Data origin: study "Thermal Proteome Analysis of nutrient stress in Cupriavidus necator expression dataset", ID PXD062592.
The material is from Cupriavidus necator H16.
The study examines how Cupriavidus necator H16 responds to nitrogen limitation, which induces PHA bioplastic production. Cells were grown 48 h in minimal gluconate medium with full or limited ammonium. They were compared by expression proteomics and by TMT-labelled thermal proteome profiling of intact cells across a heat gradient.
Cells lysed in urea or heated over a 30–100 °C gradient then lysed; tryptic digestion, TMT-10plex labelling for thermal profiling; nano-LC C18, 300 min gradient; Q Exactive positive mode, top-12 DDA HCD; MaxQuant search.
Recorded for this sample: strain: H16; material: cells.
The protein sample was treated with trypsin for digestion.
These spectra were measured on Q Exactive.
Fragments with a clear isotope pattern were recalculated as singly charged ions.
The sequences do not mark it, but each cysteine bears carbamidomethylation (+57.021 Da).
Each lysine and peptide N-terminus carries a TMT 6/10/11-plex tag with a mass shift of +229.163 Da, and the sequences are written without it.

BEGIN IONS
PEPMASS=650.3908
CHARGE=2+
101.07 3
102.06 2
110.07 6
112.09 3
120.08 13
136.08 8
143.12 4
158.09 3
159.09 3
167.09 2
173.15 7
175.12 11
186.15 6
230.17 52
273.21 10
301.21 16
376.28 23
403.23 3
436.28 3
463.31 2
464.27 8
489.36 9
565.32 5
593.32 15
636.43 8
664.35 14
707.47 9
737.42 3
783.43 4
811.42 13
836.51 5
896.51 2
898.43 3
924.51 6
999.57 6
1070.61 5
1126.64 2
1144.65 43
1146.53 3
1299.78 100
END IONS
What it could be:
1. AYEAFLK: 99%
Modified residues: only the fixed ones
Elemental formula: C57[13C]8H100N10[15N]2O15
Calculated mass: 1298.7640 Da
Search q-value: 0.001
Protein: Aspartate aminotransferase family protein (aptA, Q0KEZ8)
Location: 394-400
Assignments: 102.06 immonium E; 120.08 immonium F; 136.08 immonium Y; 230.17 tag ion; 273.21 a1; 301.21 b1; 376.28 y1; 436.28 a2; 464.27 b2; 489.36 y2; 565.32 a3; 593.32 b3; 636.43 y3; 664.35 b4; 707.47 y4; 783.43 a5; 811.42 b5; 836.51 y5; 896.51 a6; 924.51 b6; 999.57 y6; 1299.78 p